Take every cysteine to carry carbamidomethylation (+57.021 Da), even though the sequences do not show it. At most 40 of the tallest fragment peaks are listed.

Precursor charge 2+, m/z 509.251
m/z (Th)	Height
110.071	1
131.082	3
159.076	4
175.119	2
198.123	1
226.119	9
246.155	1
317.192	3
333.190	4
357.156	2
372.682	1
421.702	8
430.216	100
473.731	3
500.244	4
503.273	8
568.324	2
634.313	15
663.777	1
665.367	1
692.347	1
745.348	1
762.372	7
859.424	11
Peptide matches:
1. ASPQMWAAR: 99%
Modified residues: none
Elemental formula: C44H68N14O12S
Theoretical neutral mass: 1016.4862 Da
Residues whose order the peaks leave open: none
Peak assignments: a2 at 131.082, b2 at 159.076, y1 at 175.119, int. PQ-CO at 198.123, int. PQ at 226.119, y2 at 246.155, y3 at 317.192, int. PQM at 357.156, y7-NH3²⁺ at 421.702, y7²⁺ at 430.216, y8²⁺ at 473.731, parent-H2O²⁺ at 500.244, y4 at 503.273, y5 at 634.313, y6-NH3 at 745.348, y6 at 762.372, y7 at 859.424

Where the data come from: Fragmentation method: HCD. Material: synthetic peptides.